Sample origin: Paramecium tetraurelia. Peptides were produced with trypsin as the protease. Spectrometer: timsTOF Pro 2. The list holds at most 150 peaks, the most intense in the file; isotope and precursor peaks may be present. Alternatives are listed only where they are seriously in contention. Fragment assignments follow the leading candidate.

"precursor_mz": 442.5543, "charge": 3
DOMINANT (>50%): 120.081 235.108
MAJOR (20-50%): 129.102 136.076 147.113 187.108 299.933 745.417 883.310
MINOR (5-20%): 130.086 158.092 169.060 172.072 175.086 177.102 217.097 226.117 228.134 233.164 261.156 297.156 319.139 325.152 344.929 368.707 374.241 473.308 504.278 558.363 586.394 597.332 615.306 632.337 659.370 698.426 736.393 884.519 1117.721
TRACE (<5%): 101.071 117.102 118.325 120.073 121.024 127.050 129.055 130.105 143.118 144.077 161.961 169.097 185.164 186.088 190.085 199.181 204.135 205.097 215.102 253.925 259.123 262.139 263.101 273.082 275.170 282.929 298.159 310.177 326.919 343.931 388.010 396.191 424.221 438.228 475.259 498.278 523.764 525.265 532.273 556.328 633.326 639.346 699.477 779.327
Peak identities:
101.071	immonium Q
120.081	immonium F
129.102	y1-18
130.086	y1-17
130.105	y1-18 M+1
144.077	int. NG-28
147.113	y1
172.072	int. NG
177.102	int. GF-28
187.108	y3-17^2+
205.097	int. GF
235.108	a2
262.139	y2
263.101	b2
319.139	int. FNG
438.228	y7-17^2+
475.259	y8^2+
504.278	y4
523.764	b9-18^2+
532.273	y9^2+
615.306	y5-17
632.337	y5
745.417	y6
Interpretation: DFNGFLQNKDK [99%]
Mods: none | Calculated monoisotopic mass: 1324.6412 Da | Explained intensity: 52% | Backbone bonds with an ion: 7 of 10 | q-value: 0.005 | Protein: BDBT FKBP like N-terminal domain-containing protein (GSPATT00002579001, A0DQ62) | Location: 79-89 | Taxon: Paramecium tetraurelia | Order taken from the database: D1-F2, G4-F5, N8-K9